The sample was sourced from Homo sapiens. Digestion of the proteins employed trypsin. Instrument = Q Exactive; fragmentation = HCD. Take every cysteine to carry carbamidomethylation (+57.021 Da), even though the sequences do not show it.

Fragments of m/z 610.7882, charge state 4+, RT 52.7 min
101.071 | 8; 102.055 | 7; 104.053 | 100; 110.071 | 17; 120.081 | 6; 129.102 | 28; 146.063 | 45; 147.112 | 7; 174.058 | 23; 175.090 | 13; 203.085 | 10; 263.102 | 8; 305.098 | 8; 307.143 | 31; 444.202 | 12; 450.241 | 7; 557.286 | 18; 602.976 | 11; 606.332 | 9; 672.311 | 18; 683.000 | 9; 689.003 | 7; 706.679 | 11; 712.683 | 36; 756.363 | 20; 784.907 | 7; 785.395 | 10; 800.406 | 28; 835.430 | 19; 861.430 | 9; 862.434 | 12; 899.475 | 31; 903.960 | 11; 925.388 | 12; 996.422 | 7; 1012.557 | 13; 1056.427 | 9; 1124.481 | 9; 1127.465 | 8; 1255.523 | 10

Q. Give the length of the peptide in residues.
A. A total of 20 residues.

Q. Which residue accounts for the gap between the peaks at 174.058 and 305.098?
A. A residue mass of 131.040, that of methionine (M), matches the observed gap of 131.040.

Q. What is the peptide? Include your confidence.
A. (+42.01)-MMAEEHTDLEAQIVKDIHCK (almost certain)

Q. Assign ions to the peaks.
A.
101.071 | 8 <imm Q>; 102.055 | 7 <imm E>; 104.053 | 100 <imm M>; 110.071 | 17 <imm H>; 120.081 | 6 <?>; 129.102 | 28 <y1-H2O>; 146.063 | 45 <a1>; 147.112 | 7 <y1>; 174.058 | 23 <b1>; 175.090 | 13 <internal MA-CO>; 203.085 | 10 <internal MA>; 263.102 | 8 <?>; 305.098 | 8 <b2>; 307.143 | 31 <y2>; 444.202 | 12 <y3>; 450.241 | 7 <y7^2>; 557.286 | 18 <y4>; 602.976 | 11 <y15^3>; 606.332 | 9 <y10^2>; 672.311 | 18 <y5>; 683.000 | 9 <?>; 689.003 | 7 <y17^3>; 706.679 | 11 <?>; 712.683 | 36 <y18^3>; 756.363 | 20 <y19^3>; 784.907 | 7 <y13^2>; 785.395 | 10 <?>; 800.406 | 28 <y6>; 835.430 | 19 <y14^2>; 861.430 | 9 <?>; 862.434 | 12 <?>; 899.475 | 31 <y7>; 903.960 | 11 <y15^2>; 925.388 | 12 <?>; 996.422 | 7 <?>; 1012.557 | 13 <y8>; 1056.427 | 9 <?>; 1124.481 | 9 <?>; 1127.465 | 8 <?>; 1255.523 | 10 <?>

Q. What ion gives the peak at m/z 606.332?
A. Ion: y10^2. m/z: 606.332. Corresponds to the last 10 residues (AQIVKDIHCK), charge 2+.

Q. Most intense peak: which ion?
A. m/z 104.053 is imm M: the immonium ion of methionine.